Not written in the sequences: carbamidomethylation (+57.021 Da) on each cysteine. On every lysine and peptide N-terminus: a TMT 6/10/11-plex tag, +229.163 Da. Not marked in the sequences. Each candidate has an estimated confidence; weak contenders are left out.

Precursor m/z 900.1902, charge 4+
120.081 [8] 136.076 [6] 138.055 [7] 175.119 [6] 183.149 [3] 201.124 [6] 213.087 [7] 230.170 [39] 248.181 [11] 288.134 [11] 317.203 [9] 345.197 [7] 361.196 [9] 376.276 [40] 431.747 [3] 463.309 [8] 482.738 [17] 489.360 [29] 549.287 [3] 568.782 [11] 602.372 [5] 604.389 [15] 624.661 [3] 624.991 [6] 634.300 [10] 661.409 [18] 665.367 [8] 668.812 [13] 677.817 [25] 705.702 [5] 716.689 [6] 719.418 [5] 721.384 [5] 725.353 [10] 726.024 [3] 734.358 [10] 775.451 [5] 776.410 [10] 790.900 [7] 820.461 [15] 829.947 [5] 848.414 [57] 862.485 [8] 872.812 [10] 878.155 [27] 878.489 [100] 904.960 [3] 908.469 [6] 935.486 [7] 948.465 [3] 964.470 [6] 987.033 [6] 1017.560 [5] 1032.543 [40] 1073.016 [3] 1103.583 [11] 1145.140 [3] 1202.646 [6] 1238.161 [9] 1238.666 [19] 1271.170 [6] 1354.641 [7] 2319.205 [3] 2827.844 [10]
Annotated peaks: 376.276 [y1 +K], 489.360 [y2 +L], 604.389 [y3 +D], 719.418 [y4 +D], 820.461 [y5 +T], 935.486 [y6 +D], 1032.543 [y7 +P], 1103.583 [y8 +A], 721.384 [b4], 361.196 [b4++], 964.470 [b6 +QD], 482.738 [b6++], 568.782 [b8++ +AT], 634.300 [b9++ +M], 1354.641 [b10 +S], 677.817 [b10++], 734.358 [b11++ +I], 790.900 [b12++ +L], 848.414 [b13++ +D], 904.960 [b14++ +I], 948.465 [b15++ +S], 668.812 [b10-H2O++], 725.353 [b11-H2O++], 201.124 [internal SI], 213.087 [internal PD], 120.081 [Imm-F], 136.076 [Imm-Y], 230.170 [whole tag]
Peptide call: YRGDQDATMSILDISM[Oxidation]M[Oxidation]TGFAPDTDDLK, very likely
Modifications: oxidation on M16 and oxidation on M17 | Molecular formula: C147[13C]8H247N35[15N]2O54S3 | Calculated mass: 3596.7090 Da | Intensity explained: 54% | Organism: Homo sapiens | Precursor neutral mass: 3596.732 Da | Stretches of unproven order: Y1-D4, Q5-D6, A7-T8, M16-F20

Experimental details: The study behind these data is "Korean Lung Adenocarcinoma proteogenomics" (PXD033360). The sample originates from Homo sapiens. Sample conditions: material: lung tissue; clinical group: never-smoker lung adenocarcinoma without EGFR or ALK alteration; extract: tryptic peptides, high-pH reversed-phase fraction, global proteome; fraction: 17. Enzymatic digestion was performed using trypsin. Instrument and fragmentation method: Q Exactive, HCD.